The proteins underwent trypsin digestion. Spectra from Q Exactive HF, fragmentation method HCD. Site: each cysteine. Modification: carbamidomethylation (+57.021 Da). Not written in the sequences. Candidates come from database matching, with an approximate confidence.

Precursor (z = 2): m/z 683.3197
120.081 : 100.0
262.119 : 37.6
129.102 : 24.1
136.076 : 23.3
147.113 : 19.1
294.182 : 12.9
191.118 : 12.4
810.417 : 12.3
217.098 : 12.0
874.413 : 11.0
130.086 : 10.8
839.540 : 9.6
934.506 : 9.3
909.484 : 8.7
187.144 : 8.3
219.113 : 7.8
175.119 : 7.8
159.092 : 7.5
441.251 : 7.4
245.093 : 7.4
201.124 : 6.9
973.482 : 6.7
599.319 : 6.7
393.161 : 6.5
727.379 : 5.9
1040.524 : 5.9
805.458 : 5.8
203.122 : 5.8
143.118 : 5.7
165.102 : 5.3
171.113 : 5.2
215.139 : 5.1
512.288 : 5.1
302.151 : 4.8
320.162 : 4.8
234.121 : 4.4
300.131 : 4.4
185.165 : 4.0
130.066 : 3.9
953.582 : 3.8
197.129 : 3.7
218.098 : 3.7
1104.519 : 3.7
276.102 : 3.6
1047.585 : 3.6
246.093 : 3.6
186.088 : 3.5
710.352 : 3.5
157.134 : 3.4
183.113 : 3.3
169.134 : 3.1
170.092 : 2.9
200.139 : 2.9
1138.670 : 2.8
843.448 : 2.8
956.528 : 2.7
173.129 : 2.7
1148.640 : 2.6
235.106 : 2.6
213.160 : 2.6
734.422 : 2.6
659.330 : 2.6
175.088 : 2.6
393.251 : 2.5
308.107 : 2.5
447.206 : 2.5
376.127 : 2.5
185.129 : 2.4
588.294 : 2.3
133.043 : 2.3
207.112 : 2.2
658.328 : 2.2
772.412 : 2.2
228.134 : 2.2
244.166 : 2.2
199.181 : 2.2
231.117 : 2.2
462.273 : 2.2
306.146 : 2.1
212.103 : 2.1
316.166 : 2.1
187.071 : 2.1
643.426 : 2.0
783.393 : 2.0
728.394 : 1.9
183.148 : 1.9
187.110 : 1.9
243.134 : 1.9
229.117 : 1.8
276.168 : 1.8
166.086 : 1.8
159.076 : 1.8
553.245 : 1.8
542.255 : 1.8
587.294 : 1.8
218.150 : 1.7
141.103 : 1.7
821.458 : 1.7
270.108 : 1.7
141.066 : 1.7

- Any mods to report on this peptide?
  Yes. Modification(s): oxidation on M5.

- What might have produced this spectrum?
  FNMVM(ox)QSAFFK
Certainty: 0.99

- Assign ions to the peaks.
  147.113 y1; 294.182 y2; 441.251 y3; 512.288 y4; 599.319 y5; 727.379 y6; 874.413 y7; 973.482 y8; 1104.519 y9; 262.119 b2; 393.161 b3; 129.102 y1-H2O; 130.086 y1-NH3; 276.168 y2-H2O; 710.352 y6-NH3; 810.417 y7-CH4SO; 909.484 y8-CH4SO; 1040.524 y9-CH4SO; 245.093 b2-NH3; 234.121 a2; 141.066 int. SA-H2O; 159.076 int. SA; 203.122 int. MV-CO; 218.098 int. NM-CO; 231.117 int. MV; 246.093 int. NM; 276.102 int. M(ox)Q; 306.146 int. SAF; 120.081 immonium F
Probable co-eluting peptide: AFTLEANQVVFK (2+), giving 219.113 b2; 320.162 b3; 393.251 y3; 734.422 y6; 805.458 y7; 934.506 y8; 1047.585 y9; 1148.640 y10